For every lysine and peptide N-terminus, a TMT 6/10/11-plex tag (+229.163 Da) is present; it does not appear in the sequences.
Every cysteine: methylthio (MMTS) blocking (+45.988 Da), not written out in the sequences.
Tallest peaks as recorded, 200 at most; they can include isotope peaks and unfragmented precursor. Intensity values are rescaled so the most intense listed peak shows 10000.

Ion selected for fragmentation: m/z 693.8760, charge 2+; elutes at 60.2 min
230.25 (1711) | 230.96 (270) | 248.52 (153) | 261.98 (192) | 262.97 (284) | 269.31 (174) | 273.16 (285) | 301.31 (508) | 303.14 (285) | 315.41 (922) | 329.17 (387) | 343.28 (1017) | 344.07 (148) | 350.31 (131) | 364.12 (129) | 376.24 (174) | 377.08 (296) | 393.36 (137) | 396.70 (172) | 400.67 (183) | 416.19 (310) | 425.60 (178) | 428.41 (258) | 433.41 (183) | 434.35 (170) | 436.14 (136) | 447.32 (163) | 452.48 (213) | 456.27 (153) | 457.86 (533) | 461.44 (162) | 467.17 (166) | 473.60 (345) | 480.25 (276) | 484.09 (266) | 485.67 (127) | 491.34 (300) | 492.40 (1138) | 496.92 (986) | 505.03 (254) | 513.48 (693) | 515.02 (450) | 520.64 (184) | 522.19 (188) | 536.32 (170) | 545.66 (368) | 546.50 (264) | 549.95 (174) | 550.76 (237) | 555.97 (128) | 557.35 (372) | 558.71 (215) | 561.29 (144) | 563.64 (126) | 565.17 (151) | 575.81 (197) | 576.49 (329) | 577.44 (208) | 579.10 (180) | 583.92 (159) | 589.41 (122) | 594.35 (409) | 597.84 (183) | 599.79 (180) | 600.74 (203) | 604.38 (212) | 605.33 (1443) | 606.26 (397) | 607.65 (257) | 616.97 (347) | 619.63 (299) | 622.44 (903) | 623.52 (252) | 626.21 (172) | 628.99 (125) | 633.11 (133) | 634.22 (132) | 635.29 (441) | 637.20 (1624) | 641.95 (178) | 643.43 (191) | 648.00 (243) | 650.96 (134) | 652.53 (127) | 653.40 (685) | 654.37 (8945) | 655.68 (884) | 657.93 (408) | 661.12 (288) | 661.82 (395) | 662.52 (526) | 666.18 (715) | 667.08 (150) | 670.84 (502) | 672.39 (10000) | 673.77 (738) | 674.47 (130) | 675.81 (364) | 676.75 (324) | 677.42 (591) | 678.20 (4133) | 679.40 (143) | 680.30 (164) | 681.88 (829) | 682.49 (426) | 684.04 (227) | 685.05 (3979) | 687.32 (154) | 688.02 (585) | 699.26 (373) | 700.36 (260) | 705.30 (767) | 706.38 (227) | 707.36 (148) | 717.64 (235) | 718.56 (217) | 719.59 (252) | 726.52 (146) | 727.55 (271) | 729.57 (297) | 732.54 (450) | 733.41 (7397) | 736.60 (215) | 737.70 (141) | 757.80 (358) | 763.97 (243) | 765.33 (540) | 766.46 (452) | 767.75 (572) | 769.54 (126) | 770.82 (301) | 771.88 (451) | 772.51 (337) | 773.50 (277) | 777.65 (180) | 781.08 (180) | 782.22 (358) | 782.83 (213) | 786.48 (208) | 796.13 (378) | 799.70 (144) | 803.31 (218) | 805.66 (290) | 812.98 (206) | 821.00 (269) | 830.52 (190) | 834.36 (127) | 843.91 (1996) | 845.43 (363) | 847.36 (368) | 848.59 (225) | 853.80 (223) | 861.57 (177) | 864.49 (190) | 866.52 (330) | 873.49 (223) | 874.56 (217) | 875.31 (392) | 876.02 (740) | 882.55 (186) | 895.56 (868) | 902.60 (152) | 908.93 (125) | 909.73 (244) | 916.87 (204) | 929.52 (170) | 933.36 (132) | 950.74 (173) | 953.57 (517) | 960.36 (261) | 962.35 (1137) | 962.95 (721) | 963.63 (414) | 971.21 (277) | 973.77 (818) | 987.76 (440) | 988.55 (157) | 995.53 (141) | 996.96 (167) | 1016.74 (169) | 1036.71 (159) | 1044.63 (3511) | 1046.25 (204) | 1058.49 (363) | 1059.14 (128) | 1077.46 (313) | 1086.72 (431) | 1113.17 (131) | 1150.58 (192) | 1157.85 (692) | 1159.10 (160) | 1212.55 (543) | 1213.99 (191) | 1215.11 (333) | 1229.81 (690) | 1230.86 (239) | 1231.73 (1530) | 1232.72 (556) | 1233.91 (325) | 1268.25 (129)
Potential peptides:
1) ICLQPPPTSR [0.98]
Chemical formula: C57[13C]4H104N15[15N]O16S2; Error: +0.9 ppm; Matched intensity: 28%; Bond coverage: 5 of 9; Protein's organism: Homo sapiens; Order not shown by the fragments: P6-R10
Interpreted peaks: a1 315.41 | b1 343.28 | b2 492.40 | y5 557.35 | b3 605.33 | b3 iso1 606.26 | y6 654.37 | parent-H2O++ 685.05 | b4 733.41 | y8 895.56 | y9 1044.63

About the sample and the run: The biological material was derived from Homo sapiens. Recorded for this sample: material: decellularised tumour scaffold; clinical group: myxoid liposarcoma. The proteins underwent trypsin digestion. These are CID spectra acquired on Orbitrap Fusion. Fragment m/z values are accurate only to about 0.5.